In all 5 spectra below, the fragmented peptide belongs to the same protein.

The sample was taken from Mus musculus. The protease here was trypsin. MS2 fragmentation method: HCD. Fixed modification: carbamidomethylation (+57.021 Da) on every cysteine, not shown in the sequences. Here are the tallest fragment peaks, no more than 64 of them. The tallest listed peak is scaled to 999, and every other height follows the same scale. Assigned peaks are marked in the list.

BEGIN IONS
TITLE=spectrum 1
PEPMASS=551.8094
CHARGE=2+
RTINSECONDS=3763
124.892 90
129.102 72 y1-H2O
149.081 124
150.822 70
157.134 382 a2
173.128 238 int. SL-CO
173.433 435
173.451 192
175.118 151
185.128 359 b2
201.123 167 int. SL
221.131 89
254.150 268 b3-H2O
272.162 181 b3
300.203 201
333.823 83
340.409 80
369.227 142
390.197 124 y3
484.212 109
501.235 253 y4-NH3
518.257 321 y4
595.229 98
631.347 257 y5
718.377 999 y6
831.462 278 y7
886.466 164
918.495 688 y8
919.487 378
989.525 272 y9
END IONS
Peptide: LASLSIQNEK (0.99)

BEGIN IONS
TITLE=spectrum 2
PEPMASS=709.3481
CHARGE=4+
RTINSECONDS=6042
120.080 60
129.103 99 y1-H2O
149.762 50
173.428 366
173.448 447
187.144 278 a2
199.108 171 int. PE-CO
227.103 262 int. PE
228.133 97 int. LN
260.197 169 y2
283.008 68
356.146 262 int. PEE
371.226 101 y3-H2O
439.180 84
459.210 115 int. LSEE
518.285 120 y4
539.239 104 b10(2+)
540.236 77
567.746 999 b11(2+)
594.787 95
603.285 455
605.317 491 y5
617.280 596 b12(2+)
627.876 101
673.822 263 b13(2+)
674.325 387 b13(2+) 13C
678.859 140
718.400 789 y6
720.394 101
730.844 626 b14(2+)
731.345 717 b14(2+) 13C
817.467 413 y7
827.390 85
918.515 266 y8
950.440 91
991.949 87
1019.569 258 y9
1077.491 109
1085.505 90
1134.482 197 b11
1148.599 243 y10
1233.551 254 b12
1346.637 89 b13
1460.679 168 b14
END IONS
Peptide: TLTEHHDAGDGVLNPEETTVLSEELK (0.99)

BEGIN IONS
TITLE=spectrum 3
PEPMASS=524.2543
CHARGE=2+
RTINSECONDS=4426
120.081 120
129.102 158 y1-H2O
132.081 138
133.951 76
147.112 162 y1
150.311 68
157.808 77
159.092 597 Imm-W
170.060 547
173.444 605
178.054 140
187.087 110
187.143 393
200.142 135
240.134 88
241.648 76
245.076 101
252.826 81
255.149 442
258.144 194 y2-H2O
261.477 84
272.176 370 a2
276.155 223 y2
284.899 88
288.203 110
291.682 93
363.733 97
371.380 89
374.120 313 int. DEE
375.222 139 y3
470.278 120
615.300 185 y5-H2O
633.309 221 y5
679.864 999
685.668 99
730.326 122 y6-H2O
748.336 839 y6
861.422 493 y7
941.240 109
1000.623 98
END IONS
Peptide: WLDEEVEK (0.99)

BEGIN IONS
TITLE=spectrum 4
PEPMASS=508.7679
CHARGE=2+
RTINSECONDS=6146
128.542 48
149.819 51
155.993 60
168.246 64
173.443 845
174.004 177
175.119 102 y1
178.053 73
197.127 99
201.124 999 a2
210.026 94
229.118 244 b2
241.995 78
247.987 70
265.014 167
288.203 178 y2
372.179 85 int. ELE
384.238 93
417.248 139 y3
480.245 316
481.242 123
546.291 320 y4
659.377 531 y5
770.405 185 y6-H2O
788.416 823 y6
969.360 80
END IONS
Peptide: DLELEELR (0.99)

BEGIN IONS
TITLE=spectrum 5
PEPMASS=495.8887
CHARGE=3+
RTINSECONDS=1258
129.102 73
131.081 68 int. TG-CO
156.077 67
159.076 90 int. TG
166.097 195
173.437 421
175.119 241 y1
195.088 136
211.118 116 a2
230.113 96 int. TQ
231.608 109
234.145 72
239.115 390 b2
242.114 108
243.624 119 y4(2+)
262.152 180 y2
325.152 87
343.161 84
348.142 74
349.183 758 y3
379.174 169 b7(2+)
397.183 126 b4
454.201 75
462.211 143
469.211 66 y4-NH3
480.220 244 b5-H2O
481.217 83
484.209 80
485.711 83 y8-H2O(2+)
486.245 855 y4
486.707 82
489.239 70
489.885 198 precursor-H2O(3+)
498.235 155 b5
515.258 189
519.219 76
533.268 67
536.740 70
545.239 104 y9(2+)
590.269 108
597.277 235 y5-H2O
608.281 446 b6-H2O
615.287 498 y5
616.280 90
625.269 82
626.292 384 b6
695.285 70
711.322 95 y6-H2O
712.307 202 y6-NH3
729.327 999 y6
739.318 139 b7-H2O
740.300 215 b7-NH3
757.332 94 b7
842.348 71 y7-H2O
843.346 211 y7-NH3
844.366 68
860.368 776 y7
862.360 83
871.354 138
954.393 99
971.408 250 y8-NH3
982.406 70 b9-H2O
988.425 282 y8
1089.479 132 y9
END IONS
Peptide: HTGTTQMNEHSSR (0.99)

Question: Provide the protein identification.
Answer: Kinesin-like protein KIF27 (Kif27, Q7M6Z4).

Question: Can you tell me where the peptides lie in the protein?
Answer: HTGTTQMNEHSSR (194-206), DLELEELR (500-507), LASLSIQNEK (827-836), WLDEEVEK (927-934), TLTEHHDAGDGVLNPEETTVLSEELK (1237-1262).

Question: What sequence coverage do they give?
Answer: 65 of 1394 residues, which is 5%.